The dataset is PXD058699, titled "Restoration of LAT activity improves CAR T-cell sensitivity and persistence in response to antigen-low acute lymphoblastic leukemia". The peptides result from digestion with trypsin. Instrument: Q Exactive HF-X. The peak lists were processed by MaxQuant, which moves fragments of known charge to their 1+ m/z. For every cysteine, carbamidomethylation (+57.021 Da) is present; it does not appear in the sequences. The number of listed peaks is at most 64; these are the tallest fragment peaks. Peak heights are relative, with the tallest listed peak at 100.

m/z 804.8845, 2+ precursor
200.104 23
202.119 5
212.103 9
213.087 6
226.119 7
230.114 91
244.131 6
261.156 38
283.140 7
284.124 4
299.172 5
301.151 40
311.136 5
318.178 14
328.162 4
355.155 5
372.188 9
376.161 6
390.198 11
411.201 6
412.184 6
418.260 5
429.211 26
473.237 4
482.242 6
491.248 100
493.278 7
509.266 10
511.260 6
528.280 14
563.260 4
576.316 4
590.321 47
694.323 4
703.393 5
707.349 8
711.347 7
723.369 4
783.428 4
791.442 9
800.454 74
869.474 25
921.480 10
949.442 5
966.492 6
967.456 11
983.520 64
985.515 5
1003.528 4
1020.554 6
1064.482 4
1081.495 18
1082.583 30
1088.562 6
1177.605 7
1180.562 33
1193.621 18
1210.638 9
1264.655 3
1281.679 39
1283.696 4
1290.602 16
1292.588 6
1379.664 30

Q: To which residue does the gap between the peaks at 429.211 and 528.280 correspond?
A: The residue matching the gap of 99.069 is valine (V), residue mass 99.068.

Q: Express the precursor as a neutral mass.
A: With 1.00728 as the proton mass, (m/z − 1.00728) × 2 = 1607.754 Da.

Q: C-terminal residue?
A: Lysine [K].

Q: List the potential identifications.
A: TQAQVNS(+79.97)PIVTENK
ID confidence: very strong
Other candidates: n/a

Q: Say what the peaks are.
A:
- y2, 261.156
- y3, 390.198
- y4, 491.248
- y5, 590.321
- y7, 800.454
- y8, 967.456
- y9, 1081.495
- y10, 1180.562
- y12, 1379.664
- b2, 230.114
- b3, 301.151
- b4, 429.211
- b5, 528.280
- y2-NH3, 244.131
- y3-H2O, 372.188
- y4-H2O, 473.237
- y7-NH3, 783.428
- y8-H3PO4, 869.474
- y8-H2O, 949.442
- y9-H3PO4, 983.520
- y10-H3PO4, 1082.583
- y11-H3PO4, 1210.638
- y11-H2O, 1290.602
- y12-H3PO4, 1281.679
- b2-H2O, 212.103
- b2-NH3, 213.087
- b3-H2O, 283.140
- b3-NH3, 284.124
- b4-H2O, 411.201
- b4-NH3, 412.184
- b7-H3PO4, 711.347
- b9-H3PO4, 921.480
- b10-H3PO4, 1020.554
- a2, 202.119
- QA internal, 200.104
- AQV internal, 299.172
- QAQ internal, 328.162

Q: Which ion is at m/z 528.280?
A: At m/z 528.280 the ion is b5, which denotes the first 5 residues (TQAQV), charge 1+.